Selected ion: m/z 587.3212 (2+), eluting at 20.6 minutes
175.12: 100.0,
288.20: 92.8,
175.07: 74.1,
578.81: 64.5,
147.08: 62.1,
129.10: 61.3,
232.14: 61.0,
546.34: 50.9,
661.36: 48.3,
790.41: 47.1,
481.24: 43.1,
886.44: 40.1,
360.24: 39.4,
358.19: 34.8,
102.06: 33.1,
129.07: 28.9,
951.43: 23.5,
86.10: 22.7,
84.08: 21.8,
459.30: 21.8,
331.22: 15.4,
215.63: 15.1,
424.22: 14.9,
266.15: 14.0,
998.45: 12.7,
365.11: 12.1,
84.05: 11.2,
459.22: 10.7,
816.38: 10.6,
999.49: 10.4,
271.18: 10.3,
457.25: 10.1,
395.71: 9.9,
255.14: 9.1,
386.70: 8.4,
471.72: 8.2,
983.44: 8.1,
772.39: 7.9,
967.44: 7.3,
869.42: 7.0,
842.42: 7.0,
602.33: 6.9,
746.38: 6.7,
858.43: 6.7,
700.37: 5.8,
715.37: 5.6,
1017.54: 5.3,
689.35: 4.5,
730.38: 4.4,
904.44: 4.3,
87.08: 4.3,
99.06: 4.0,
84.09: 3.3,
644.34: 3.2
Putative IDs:
#1 RLNSTQGEIR	99%
Formula: C47H84N18O17
Theoretical neutral mass: 1172.6262 Da
Intensity explained: 38%
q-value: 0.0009
Source protein: Arginine-glutamic acid dipeptide repeats protein (Rere, Q80TZ9)
Protein positions: 278-287
Organism: Mus musculus
Interpreted peaks: immonium E-H2O (84.05), immonium L/I (86.10), immonium E (102.06), y1 (175.12), y2-NH3 (271.18), y2 (288.20), y7-H2O++ (386.70), y7++ (395.71), p-NH3++ (578.81), y5 (602.33), y7-H2O (772.39), y7 (790.41), b8-NH3 (869.42), b8 (886.44), y8 (904.44), y9 (1017.54)

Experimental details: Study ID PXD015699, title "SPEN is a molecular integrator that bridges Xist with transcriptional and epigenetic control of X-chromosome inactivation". This one is from Mus musculus. Sample conditions: material: nuclear extract; extract: GFP-trap immunoprecipitate. The protease here was trypsin. Spectra were acquired by HCD fragmentation; the instrument was Q Exactive HF-X.